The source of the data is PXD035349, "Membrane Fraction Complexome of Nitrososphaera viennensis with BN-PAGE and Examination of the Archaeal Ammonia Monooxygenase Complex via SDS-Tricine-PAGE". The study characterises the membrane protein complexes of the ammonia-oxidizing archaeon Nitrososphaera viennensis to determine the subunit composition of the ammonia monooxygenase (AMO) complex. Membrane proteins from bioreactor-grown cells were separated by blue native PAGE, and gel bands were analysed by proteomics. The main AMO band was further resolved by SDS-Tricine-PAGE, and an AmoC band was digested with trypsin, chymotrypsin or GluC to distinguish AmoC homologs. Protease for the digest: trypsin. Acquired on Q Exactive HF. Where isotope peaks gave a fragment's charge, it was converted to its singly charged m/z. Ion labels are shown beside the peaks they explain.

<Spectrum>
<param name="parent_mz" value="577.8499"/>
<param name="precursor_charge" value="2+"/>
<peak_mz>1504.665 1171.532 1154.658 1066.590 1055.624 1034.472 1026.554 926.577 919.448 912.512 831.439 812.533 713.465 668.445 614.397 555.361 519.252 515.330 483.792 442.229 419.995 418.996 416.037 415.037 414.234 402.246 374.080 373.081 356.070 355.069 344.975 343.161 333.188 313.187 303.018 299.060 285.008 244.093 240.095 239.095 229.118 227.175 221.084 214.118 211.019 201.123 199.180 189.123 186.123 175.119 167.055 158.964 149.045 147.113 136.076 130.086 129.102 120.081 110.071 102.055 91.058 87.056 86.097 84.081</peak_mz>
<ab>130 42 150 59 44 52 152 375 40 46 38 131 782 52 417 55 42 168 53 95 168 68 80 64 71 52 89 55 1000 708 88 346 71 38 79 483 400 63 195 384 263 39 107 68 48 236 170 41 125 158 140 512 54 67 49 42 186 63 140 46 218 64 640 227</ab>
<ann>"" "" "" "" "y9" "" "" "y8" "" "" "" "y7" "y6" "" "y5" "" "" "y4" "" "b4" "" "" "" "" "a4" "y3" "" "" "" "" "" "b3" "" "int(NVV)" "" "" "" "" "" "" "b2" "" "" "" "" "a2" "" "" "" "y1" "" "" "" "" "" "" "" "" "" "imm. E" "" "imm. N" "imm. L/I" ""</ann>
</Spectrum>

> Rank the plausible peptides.
* VENVVVLQVR, probability 99%

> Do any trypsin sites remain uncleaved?
None present.

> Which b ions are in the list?
b2, b3 and b4.

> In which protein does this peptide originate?
Uncharacterized protein (NVIE_003100, A0A060HCP5), residues 110 to 119.